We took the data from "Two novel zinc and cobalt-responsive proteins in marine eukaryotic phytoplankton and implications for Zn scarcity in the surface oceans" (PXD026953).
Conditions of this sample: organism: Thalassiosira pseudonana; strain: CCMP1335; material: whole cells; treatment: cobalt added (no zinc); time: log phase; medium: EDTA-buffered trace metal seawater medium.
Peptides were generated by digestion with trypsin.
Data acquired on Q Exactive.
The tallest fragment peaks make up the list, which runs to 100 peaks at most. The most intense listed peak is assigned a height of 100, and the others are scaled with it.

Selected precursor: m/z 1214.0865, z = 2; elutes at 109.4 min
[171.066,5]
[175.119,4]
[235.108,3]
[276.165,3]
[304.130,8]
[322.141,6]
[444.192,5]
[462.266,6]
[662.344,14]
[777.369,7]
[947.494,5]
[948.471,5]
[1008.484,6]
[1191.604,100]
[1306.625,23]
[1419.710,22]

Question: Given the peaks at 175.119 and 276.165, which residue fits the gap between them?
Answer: The peaks are 101.046 apart, matching threonine (T) with residue mass 101.048.

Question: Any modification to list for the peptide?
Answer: No, none to report.

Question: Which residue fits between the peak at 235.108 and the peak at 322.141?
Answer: The gap comes to 87.033. The residue that fits is serine (S), residue mass 87.032.

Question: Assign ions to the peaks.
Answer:
y11: 1191.604
y12: 1306.625
y13: 1419.710
y6: 662.344
b3-18: 304.130
y7: 777.369
b3: 322.141
y4: 462.266
y1: 175.119
y2: 276.165
b2: 235.108

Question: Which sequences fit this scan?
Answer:
- YASVSAESNVLDPFGLDAESVTR, 99%